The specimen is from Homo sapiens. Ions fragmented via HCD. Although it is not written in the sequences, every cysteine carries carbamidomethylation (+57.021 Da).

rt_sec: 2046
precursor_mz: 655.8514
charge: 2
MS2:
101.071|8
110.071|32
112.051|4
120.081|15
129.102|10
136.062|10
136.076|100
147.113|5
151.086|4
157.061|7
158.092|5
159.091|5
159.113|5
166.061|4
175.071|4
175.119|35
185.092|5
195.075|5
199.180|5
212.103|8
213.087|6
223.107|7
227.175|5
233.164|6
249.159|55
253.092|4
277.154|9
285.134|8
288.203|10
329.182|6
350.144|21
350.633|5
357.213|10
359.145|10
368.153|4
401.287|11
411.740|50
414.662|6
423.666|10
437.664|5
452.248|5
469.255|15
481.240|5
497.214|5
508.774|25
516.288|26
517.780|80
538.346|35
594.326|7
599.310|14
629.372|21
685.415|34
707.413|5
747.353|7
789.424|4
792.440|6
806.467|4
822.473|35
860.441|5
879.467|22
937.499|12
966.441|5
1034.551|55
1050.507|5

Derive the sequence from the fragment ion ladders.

The precursor at m/z 655.8514 with charge 2+ has a neutral mass of 1309.688 Da.

y series, read from the C-terminus, starting from water plus a proton (19.018):
y1 175.119: +156.101 = R
y2 288.203: +113.084 = L/I
y3 401.287: +113.084 = L/I
y4 538.346: +137.059 = H
y5 685.415: +147.069 = F
y6 822.473: +137.058 = H
y7 937.499: +115.026 = D
y8 1034.551: +97.052 = P
Beyond the last y ion, up to the whole peptide (MH+): 276.14 = maybe L/I + Y; order not shown

From these steps alone: <gap 276.14>PDHFHLLR. Read L as L or I.

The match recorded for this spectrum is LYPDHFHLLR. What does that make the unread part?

The gap of 276.14 is LY, calculated 276.147.
Whole peptide: calculated 1309.693 Da, measured 1309.688.

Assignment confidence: 99%
Peak assignments: 110.071 immonium H | 120.081 immonium F | 136.076 immonium Y | 158.092 y1-17 | 175.119 y1 | 185.092 internal-PD-28 | 199.180 internal-LL-28 | 213.087 internal-PD | 227.175 internal-LL | 249.159 a2 | 253.092 internal-DH | 277.154 b2 | 285.134 internal-HF | 288.203 y2 | 350.144 internal-PDH | 401.287 y3 | 411.740 y6^2 | 469.255 y7^2 | 497.214 internal-PDHF | 508.774 y8-18^2 | 517.780 y8^2 | 538.346 y4 | 599.310 y9^2 | 685.415 y5 | 747.353 internal-PDHFHL | 822.473 y6 | 937.499 y7 | 1034.551 y8